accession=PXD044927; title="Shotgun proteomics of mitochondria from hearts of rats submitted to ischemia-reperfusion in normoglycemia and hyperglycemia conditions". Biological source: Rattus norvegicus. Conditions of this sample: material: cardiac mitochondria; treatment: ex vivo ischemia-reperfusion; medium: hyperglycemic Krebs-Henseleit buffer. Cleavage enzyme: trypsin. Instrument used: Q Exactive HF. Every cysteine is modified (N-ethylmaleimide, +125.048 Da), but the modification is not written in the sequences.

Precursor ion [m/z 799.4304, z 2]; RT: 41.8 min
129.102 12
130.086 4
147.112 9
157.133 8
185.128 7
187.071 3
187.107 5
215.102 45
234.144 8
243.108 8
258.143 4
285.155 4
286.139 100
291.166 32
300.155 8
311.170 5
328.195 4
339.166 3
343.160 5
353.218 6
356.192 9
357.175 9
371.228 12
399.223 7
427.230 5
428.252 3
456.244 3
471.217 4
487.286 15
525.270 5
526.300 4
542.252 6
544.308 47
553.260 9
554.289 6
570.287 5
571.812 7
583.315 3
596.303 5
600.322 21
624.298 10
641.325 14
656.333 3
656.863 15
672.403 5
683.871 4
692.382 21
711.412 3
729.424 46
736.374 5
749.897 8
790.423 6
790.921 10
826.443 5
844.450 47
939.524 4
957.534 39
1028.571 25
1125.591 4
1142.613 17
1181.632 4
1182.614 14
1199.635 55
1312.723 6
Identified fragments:
y1 +K	147.112
y2 +S	234.144
y3 +G	291.166
y5 +PV	487.286
y6 +G	544.308
y7 +K	672.403
y8 +G	729.424
y9 +D	844.450
y10 +I	957.534
y11 +A	1028.571
y12 +N	1142.613
y12^2+	571.812
y13 +G	1199.635
y13^2+	600.322
y14 +L	1312.723
y14^2+	656.863
y15^2+ +A	692.382
y16^2+ +D	749.897
b2 +VD	215.102
b3 +A	286.139
b4 +L	399.223
b5 +G	456.244
b6 +N	570.287
b7 +A	641.325
y1-H2O	129.102
y1-NH3	130.086
y6-H2O	526.300
y8-H2O	711.412
y9-H2O	826.443
y10-H2O	939.524
y12-NH3	1125.591
y13-H2O	1181.632
y13-NH3	1182.614
y15-NH3^2+	683.871
b6-NH3	553.260
b7-NH3	624.298
b13-NH3^2+	596.303
a2	187.107
a3	258.143
a4	371.228
a5	428.252
precursor-H2O^2+	790.423
precursor-NH3^2+	790.921
internal AL-CO	157.133
internal AL	185.128
internal DA	187.071
internal GNA	243.108
internal LGN	285.155
internal DAL	300.155
internal GPVG	311.170
internal ALGN	356.192
internal DALG	357.175
Candidate peptides:
* VDALGNAIDGKGPVGSK (confidence 99%)
Modifications: none | Molecular formula: C68H116N20O24 | Precursor error: -0.6 ppm | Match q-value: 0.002 | Termini: one end was not made by the enzyme | Order not shown by the fragments: P13-V14